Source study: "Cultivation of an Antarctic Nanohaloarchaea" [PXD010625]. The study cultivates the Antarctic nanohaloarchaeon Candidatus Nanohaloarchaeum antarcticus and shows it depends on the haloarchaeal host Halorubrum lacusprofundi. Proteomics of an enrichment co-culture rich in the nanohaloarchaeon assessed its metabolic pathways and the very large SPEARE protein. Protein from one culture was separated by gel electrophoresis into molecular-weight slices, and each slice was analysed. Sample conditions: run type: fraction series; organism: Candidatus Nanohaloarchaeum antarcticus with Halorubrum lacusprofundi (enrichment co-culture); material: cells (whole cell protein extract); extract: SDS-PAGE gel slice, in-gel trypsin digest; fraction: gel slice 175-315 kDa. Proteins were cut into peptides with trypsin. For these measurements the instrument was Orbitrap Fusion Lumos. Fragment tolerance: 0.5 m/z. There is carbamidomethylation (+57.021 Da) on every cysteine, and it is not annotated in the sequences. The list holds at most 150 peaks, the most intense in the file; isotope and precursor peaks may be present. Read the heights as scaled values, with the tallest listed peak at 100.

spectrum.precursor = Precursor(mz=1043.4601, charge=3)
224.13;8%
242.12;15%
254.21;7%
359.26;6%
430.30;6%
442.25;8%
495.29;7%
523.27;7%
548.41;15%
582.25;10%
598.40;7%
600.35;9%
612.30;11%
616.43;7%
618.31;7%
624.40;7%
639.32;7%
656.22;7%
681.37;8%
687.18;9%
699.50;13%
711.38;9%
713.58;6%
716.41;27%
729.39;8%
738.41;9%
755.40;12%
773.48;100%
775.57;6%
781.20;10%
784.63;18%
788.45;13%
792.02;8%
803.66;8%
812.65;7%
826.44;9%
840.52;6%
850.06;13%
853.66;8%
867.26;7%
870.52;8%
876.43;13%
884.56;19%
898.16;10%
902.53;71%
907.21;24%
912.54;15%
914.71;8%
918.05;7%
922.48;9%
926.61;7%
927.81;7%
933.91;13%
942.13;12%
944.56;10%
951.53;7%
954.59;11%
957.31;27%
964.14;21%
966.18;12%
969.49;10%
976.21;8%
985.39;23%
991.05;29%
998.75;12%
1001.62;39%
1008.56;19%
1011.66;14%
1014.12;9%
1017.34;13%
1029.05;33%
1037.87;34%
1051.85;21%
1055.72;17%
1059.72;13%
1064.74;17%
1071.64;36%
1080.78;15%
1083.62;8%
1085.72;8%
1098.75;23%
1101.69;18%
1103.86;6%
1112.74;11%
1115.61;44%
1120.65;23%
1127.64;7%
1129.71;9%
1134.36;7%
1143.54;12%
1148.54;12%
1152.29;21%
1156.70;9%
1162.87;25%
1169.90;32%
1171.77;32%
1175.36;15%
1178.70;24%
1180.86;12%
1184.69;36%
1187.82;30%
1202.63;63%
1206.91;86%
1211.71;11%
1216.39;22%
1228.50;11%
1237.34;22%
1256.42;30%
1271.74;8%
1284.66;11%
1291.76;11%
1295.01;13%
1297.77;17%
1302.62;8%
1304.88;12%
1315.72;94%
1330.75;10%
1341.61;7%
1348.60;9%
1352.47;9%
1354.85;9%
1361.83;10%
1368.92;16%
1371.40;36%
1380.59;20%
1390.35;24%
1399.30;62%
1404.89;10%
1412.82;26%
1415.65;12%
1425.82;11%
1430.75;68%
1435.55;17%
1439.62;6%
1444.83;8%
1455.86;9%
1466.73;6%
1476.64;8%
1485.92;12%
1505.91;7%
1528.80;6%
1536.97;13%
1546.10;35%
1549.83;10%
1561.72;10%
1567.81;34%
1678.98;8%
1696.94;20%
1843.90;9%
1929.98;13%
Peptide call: GTTAGDDVATVTASFEHDLSNVEGPAGTTNR, carrying a calcium ion in place of two protons (+37.947 Da) at an undetermined site
Confidence: probable, 90%
Observed mass: 3127.358 Da
Peak labels: 548.41 -> y(5) | 716.41 -> y(7) | 773.48 -> y(8) | 902.53 -> y(9) | 1115.61 -> y(11) | 1202.63 -> y(12) | 1315.72 -> y(13) | 1430.75 -> y(14) | 1567.81 -> y(15) | 784.63 -> y(15) 2+ | 1696.94 -> y(16) | 1843.90 -> y(17) | 922.48 -> y(17) 2+ | 966.18 -> y(18) 2+ | 1101.69 -> y(21) 2+ | 1152.29 -> y(22) 2+ | 1187.82 -> y(23) 2+ | 1237.34 -> y(24) 2+ | 1295.01 -> y(25) 2+ | 1371.40 -> y(26) 2+ | 1485.92 -> y(29) 2+ | 656.22 -> b(7) | 826.44 -> b(9) | 1127.64 -> b(12) | 1561.72 -> b(16) | 850.06 -> b(17) 2+ | 964.14 -> b(19) 2+ | 1064.74 -> b(21) 2+ | 1206.91 -> b(24) 2+ | 1549.83 -> y(15)-H2O | 775.57 -> y(15)-H2O 2+ | 1476.64 -> y(29)-H2O 2+ | 755.40 -> b(8) or y(8)-H2O | 1001.62 -> y(10) or y(19) 2+ | 1178.70 -> b(23) 2+ or y(23)-H2O 2+ | 1037.87 -> p-H2O 3+